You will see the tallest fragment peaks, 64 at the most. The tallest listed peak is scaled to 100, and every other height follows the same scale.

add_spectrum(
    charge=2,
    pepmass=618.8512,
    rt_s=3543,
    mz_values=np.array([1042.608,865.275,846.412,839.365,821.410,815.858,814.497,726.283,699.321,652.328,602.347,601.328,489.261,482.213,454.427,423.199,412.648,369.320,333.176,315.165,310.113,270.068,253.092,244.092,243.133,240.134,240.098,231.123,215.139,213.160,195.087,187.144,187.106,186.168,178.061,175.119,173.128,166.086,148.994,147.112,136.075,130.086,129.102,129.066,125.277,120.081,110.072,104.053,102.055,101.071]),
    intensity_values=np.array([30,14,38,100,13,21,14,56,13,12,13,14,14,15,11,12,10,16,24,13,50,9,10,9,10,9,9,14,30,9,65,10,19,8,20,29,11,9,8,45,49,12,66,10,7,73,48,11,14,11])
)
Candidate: GHDIVLIGN(deam)GLK
Confidence in the match: 0.80
Fragment matches: {"imm. H": 110.072, "y1-H2O": 129.102, "y1-NH3": 130.086, "y1": 147.112, "b2": 195.087, "b3": 310.113, "b4": 423.199, "y5": 489.261, "y6": 602.347, "y8": 814.497, "y10": 1042.608}

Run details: organism=Drosophila melanogaster. Sample conditions: strain: w1118; material: sperm from seminal vesicles; time: 7 days old; medium: cornmeal medium. The protease here was trypsin. For these measurements the instrument was Q Exactive.